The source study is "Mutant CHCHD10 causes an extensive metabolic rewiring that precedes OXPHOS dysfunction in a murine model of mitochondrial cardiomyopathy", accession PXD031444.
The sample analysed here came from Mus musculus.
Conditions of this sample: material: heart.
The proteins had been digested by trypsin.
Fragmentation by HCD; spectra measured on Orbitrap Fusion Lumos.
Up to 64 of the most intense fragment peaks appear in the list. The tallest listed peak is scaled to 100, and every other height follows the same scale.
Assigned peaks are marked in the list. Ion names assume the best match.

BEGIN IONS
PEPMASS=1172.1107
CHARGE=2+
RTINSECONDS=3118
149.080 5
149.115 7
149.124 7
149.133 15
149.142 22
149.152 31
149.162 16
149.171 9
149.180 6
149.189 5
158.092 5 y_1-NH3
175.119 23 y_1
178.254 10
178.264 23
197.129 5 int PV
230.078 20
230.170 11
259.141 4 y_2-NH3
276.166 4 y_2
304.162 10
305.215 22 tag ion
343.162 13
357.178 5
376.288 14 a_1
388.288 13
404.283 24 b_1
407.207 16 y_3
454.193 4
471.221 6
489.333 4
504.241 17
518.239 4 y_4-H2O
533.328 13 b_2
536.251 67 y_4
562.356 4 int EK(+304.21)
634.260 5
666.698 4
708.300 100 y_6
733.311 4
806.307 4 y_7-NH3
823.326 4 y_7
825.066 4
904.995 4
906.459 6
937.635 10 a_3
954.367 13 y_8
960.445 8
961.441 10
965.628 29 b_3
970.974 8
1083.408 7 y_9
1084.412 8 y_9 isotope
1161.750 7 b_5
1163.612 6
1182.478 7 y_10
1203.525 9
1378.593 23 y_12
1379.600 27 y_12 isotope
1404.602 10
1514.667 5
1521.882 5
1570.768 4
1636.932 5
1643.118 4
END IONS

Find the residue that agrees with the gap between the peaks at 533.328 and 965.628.
A gap of 432.300 fits lysine (K) with a TMTpro tag, residue mass 432.302.

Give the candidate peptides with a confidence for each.
#1 (+304.21)-VEK(+304.21)PVVEMDGDEMTR (confidence 0.99)

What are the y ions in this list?
y1, y2, y3, y4, y6, y7, y8, y9, y10 and y12.